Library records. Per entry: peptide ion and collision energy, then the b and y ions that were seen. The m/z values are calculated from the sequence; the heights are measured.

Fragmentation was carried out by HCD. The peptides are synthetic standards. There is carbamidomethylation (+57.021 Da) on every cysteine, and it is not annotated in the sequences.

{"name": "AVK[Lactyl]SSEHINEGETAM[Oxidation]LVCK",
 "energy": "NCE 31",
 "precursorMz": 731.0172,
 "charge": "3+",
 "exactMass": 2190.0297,
 "mz": [147.113,171.113,371.229,458.261,512.744,519.296,577.265,612.796,634.286,727.842,737.368,763.360,811.394,1022.969,1024.480,1038.521,1224.585,1353.628,1380.650],
 "intensity": [32,100,65,13,5,1,4,6,1,4,7,8,14,4,16,3,1,6,1],
 "label": ["y1+","b2+","b3+","b4+","y9++","y4+","y10++","b11++","y11++","b13++","y6+","b14++","b7+","b18++","y9+","b9+","b11+","b12+","y12+"]}

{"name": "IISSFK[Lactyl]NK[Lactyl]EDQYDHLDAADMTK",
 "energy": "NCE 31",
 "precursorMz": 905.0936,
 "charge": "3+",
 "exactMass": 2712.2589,
 "mz": [147.113,227.175,248.160,314.207,379.201,401.239,494.228,501.240,531.795,548.308,558.753,565.265,636.302,640.285,704.314,748.424,751.329,761.828,826.349,864.413,926.407,983.428,1001.472,1039.489,1062.583,1083.486,1116.499,1157.021,1200.537,1233.560,1244.053,1279.562,1300.595,1306.652,1407.621,1522.648,1651.690,1851.807,1965.849],
 "intensity": [38,100,33,23,51,3,24,4,1,4,1,19,41,3,2,1,25,18,18,20,31,65,23,1,1,54,13,15,23,1,65,16,2,1,6,19,18,3,7],
 "label": ["y1+","b2+","y2+","b3+","y3+","b4+","y4+","y9++","b8++","b5+","y10++","y5+","y6+","y11++","y12++","b6+","y7+","y13++","y14++","y8+","y15++","y16++","y9+","b16++","b8+","y17++","y10+","y18++","y19++","b20++","y20++","y11+","y21++","b10+","y12+","y13+","y14+","y15+","y16+"]}

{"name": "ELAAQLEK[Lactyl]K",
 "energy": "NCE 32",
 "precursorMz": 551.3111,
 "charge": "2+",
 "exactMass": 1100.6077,
 "mz": [147.113,243.134,314.171,347.229,359.211,385.208,394.729,476.271,486.790,513.267,589.356,626.351,717.414,755.393,788.451,859.488,955.509,972.572],
 "intensity": [31,58,17,72,6,6,8,36,2,8,81,1,42,2,70,100,3,2],
 "label": ["y1+","b2+","b3+","y2+","y5++","b4+","y6++","y3+","y8++","b5+","y4+","b6+","y5+","b7+","y6+","y7+","b8+","y8+"]}

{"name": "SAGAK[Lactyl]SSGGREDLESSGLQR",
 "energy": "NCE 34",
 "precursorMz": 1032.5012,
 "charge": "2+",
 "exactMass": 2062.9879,
 "mz": [159.076,175.119,216.098,287.135,303.178,473.283,487.251,560.315,567.275,647.347,673.837,702.347,745.863,776.390,789.379,889.474,931.459,953.467,1004.501,1060.502,1133.543,1175.529,1288.613,1417.655,1591.719,1648.741,1761.825,1889.884],
 "intensity": [5,88,25,14,14,13,13,14,3,53,4,4,5,12,5,100,7,7,15,6,14,79,8,29,5,5,15,12],
 "label": ["b2+","y1+","b3+","b4+","y2+","y4+","b5+","y5+","y10++","y6+","y12++","y13++","y14++","y7+","y15++","y8+","b10+","y18++","y9+","b11+","y10+","b12+","b13+","b14+","b16+","b17+","b18+","b19+"]}

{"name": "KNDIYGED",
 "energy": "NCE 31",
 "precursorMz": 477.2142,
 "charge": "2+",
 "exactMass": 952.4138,
 "mz": [134.045,243.145,263.087,317.663,320.109,346.174,358.172,471.256,483.172,634.320,691.341,711.283,820.384],
 "intensity": [100,15,8,1,8,4,15,27,9,15,20,1,18],
 "label": ["y1+","b2+","y2+","b5++","y3+","b6++","b3+","b4+","y4+","b5+","b6+","y6+","b7+"]}

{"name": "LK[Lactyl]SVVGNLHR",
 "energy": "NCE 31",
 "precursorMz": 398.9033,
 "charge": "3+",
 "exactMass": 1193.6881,
 "mz": [156.593,175.119,201.123,213.135,298.667,300.192,312.178,314.207,328.703,348.201,397.735,401.239,425.262,441.251,500.308,539.305,541.309,596.326,599.376,656.398,695.395,770.441,794.463,881.495],
 "intensity": [6,33,4,6,13,1,44,37,1,36,2,14,20,16,19,21,17,100,2,4,70,3,12,9],
 "label": ["y2++","y1+","b3++","y3++","y5++","b5++","y2+","b2+","b6++","y6++","y7++","b3+","y3+","y8++","b4+","y4+","y9++","y5+","b5+","b6+","y6+","b7+","y7+","y8+"]}

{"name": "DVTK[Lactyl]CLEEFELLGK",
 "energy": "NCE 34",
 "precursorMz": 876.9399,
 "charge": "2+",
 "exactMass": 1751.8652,
 "mz": [147.113,204.134,215.103,316.150,317.218,430.302,516.266,559.345,706.413,835.456,964.499,1077.583],
 "intensity": [36,100,63,14,62,53,9,25,40,27,54,63],
 "label": ["y1+","y2+","b2+","b3+","y3+","y4+","b4+","y5+","y6+","y7+","y8+","y9+"]}